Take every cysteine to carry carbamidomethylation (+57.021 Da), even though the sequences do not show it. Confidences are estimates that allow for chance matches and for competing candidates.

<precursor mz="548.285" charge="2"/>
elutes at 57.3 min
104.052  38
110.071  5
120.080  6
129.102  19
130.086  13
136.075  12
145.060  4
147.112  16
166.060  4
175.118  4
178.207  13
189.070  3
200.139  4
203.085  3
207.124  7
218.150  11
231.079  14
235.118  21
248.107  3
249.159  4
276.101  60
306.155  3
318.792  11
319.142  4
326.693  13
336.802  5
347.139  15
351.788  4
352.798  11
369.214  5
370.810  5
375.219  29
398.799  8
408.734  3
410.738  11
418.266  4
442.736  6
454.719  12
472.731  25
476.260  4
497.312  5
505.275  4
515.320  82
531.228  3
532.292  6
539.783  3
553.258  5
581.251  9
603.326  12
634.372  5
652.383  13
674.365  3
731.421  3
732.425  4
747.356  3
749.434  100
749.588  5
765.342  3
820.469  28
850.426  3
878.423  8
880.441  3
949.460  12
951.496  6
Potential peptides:
#1 SGMAPHPSLAK [0.99]
Chemical formula: C47H78N14O14S
Calculated monoisotopic mass: 1094.5543 Da
Intensity explained: 78%
Cleavages seen: 9 of 10
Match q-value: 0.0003
Measured neutral mass: 1094.555 Da
Stretches of unproven order: S1-G2
Fragment matches:
104.052	imm M
110.071	imm H
129.102	y1-H2O
130.086	y1-NH3
145.060	b2
147.112	y1
189.070	internal GM
200.139	y2-H2O
203.085	internal MA
207.124	internal PH-CO
218.150	y2
235.118	internal PH
248.107	a3
249.159	y5-H2O++
276.101	b3
306.155	internal APH
319.142	a4
326.693	y6++
347.139	b4
369.214	internal PSLA
375.219	y7++
410.738	y8++
418.266	y4
476.260	y9++
497.312	y5-H2O
515.320	y5
532.292	internal PHPSL
553.258	a6
581.251	b6
603.326	internal PHPSLA
634.372	y6-H2O
652.383	y6
731.421	y7-H2O
749.434	y7
765.342	b8
820.469	y8
850.426	a9
878.423	b9
949.460	b10
951.496	y9

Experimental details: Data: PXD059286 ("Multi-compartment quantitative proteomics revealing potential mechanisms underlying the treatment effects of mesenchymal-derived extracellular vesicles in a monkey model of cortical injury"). Organism of origin: Macaca mulatta. The sample: material: depleted plasma; health: cortical injury of primary motor cortex; time: 14 days after injury (before second infusion). Protein cleavage by trypsin. Tandem mass spectra were obtained on Orbitrap Fusion Lumos by means of HCD fragmentation.